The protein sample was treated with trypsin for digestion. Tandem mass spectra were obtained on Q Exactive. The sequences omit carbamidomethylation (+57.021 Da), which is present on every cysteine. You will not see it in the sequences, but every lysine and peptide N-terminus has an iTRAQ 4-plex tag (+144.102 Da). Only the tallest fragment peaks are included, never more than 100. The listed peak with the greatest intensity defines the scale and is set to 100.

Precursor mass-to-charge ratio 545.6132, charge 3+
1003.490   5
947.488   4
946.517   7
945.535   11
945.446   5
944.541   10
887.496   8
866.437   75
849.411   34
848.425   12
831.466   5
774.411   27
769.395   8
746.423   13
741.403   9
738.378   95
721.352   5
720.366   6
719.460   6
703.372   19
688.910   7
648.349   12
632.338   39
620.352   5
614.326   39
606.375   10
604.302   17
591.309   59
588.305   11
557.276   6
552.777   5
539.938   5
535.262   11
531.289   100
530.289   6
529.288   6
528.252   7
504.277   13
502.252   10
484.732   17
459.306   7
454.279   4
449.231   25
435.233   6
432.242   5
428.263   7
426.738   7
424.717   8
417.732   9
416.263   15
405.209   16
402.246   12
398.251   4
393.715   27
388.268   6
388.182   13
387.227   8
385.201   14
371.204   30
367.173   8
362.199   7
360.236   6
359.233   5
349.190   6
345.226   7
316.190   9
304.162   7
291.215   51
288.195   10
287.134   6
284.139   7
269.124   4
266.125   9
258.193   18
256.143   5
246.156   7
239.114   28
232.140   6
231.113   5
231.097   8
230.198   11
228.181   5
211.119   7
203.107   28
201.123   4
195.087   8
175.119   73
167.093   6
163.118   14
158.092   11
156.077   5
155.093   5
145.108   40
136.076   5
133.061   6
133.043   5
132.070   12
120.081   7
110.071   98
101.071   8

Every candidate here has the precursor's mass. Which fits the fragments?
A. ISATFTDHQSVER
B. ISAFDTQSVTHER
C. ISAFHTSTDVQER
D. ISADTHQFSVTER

D, namely ISADTHQFSVTER.

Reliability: almost certain, 99%
Fragment assignments:
175.119,y1
304.162,y2
405.209,y3
203.107,y3++
504.277,y4
591.309,y5
738.378,y6
866.437,y7
1003.490,y8
502.252,y8++
552.777,y9++
258.193,b1
345.226,b2
416.263,b3
531.289,b4
632.338,b5
769.395,b6
385.201,b6++
449.231,b7++
158.092,y1-NH3
287.134,y2-NH3
388.182,y3-NH3
720.366,y6-H2O
721.352,y6-NH3
848.425,y7-H2O
849.411,y7-NH3
424.717,y7-H2O++
398.251,b3-H2O
614.326,b5-H2O
557.276,b9-H2O++
230.198,a1
388.268,a3
741.403,a6
539.938,precursor-NH3+++
201.123,int(VT)
211.119,int(TH-CO)
231.097,int(TE)
239.114,int(TH)
266.125,int(HQ)
367.173,int(THQ)
101.071,imm Q
110.071,imm H
120.081,imm F
145.108,whole tag